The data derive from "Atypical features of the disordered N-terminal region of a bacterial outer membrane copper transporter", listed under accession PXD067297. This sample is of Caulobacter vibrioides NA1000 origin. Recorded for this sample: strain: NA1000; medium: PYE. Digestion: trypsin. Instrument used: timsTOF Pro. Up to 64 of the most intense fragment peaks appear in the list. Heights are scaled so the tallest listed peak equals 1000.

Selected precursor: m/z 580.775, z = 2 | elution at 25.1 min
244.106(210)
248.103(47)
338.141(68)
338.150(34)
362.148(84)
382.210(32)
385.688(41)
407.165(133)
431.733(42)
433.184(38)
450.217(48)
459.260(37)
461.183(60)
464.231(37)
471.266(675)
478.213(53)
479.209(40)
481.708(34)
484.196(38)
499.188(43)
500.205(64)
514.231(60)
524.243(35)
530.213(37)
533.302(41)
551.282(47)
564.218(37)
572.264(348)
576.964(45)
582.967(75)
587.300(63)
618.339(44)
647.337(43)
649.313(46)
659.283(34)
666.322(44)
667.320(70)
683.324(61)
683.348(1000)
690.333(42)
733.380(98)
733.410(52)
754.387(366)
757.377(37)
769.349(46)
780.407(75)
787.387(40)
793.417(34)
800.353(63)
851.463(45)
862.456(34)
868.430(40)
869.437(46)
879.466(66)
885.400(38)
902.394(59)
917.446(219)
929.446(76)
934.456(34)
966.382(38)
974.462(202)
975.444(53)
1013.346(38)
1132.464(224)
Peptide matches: {"WGYAPDPQAR": "confident"}
Elemental formula: C53H73N15O15; Theoretical neutral mass: 1159.5411 Da; Bonds covered: 5 of 9; Neutral mass: 1159.535 Da; Order not shown by the fragments: P5-D6, P7-R10
Marked peaks:
244.11  b2
407.17  b3
450.22  y8-H2O++
471.27  y4
478.21  b4
572.26  prec-NH3++
666.32  y6-NH3
683.35  y6
754.39  y7
917.45  y8
974.46  y9